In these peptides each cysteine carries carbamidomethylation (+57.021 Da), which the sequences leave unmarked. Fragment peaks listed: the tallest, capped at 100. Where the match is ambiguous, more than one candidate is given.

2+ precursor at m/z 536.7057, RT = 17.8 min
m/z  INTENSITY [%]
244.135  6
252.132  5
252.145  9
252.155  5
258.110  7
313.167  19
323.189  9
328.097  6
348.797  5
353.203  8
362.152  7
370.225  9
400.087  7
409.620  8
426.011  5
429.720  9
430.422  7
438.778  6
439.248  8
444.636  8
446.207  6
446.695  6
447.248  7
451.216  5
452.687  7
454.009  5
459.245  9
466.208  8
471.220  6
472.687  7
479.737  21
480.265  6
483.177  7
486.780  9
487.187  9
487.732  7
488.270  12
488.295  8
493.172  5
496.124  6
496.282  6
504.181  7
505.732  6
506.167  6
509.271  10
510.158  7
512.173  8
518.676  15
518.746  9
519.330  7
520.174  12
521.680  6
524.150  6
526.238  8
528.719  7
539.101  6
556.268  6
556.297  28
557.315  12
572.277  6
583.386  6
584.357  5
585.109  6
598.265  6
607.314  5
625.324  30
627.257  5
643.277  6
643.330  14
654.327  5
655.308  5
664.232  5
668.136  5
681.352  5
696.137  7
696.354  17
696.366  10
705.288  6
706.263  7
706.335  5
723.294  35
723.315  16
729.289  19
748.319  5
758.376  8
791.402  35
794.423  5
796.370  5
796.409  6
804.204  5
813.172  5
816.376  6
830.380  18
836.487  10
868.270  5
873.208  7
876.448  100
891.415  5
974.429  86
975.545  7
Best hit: T(ph)PAS(ph)PHFR, confident
Molecular formula: C41H63N13O17P2 | Calculated mass: 1071.3940 Da | Matched intensity: 16% | Cleavages seen: 3 of 7 | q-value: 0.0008 | Precursor neutral mass: 1071.397 Da | Residues whose order the peaks leave open: T1-A3, H6-R8
Peaks accounted for: 459.245 (y3 +HFR), 556.297 (y4 +P), 723.294 (y5 +S(ph)), 362.152 (y5^2), 625.324 (y5-H3PO4), 705.288 (y5-H2O), 706.263 (y5-NH3), 313.167 (y5-H3PO4^2), 696.354 (y6-H3PO4), 252.132 (b3-H3PO4)

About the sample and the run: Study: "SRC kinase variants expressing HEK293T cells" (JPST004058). Organism: Homo sapiens. The sample: strain: HEK293T; material: cell lysate; extract: TiO2 phosphopeptide enrichment. The protease used was trypsin.